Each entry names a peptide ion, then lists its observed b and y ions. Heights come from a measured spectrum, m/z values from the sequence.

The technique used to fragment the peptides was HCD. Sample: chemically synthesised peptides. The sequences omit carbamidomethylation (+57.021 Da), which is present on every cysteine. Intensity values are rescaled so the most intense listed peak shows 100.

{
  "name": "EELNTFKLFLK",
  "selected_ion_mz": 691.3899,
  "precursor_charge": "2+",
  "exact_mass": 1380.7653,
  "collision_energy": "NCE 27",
  "mz_values": [147.113, 259.092, 260.197, 372.177, 407.265, 448.784, 486.219, 488.261, 505.805, 520.349, 561.795, 562.347, 587.267, 626.869, 648.444, 734.336, 795.513, 862.430, 896.560, 975.515, 1010.603, 1122.583, 1123.687, 1235.667],
  "intensity_values": [58, 83, 43, 15, 31, 5, 6, 3, 24, 27, 1, 100, 7, 27, 25, 5, 43, 3, 49, 15, 71, 20, 38, 17],
  "label": ["y1", "b2", "y2", "b3", "y3", "y7^2", "b4", "b8^2", "y8^2", "y4", "b9^2", "y9^2", "b5", "y10^2", "y5", "b6", "y6", "b7", "y7", "b8", "y8", "b9", "y9", "b10"]
}

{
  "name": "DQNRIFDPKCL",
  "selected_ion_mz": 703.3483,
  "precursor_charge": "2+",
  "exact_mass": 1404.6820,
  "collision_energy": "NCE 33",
  "mz_values": [132.102, 244.093, 292.133, 358.136, 420.228, 445.212, 493.738, 514.237, 517.280, 557.786, 627.321, 632.307, 637.801, 645.835, 774.389, 779.376, 889.416, 892.460, 986.469, 1048.561, 1114.564, 1162.604],
  "intensity_values": [2, 3, 47, 1, 7, 1, 1, 7, 39, 1, 4, 1, 13, 1, 20, 1, 100, 1, 3, 1, 7, 1],
  "label": ["y1", "b2", "y2", "b3", "y3", "b7^2", "b8^2", "b4", "y4", "b9^2", "b5", "y5", "b10^2", "y10^2", "b6", "y6", "b7", "y7", "b8", "y8", "b9", "y9"]
}

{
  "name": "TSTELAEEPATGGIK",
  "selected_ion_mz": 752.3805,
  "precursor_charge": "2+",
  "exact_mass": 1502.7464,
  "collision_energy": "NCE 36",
  "mz_values": [147.113, 189.087, 260.197, 290.135, 317.218, 322.192, 374.240, 419.177, 475.287, 532.261, 546.325, 603.298, 643.377, 772.420, 901.463, 972.500, 1085.584, 1214.626, 1315.674],
  "intensity_values": [7, 13, 3, 4, 8, 1, 24, 9, 26, 3, 6, 1, 100, 22, 31, 55, 21, 4, 2],
  "label": ["y1", "b2", "y2", "b3", "y3", "y7^2", "y4", "b4", "y5", "b5", "y6", "b6", "y7", "y8", "y9", "y10", "y11", "y12", "y13"]
}

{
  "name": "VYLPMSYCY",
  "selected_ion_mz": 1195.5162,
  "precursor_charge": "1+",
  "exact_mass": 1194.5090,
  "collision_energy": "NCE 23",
  "mz_values": [263.139, 342.112, 376.223, 473.276, 505.175, 604.316, 691.348, 820.300, 854.412, 933.384, 1014.442, 1096.448],
  "intensity_values": [1, 2, 2, 1, 1, 5, 8, 100, 16, 22, 10, 1],
  "label": ["b2", "y2", "b3", "b4", "y3", "b5", "b6", "y6", "b7", "y7", "b8", "y8"]
}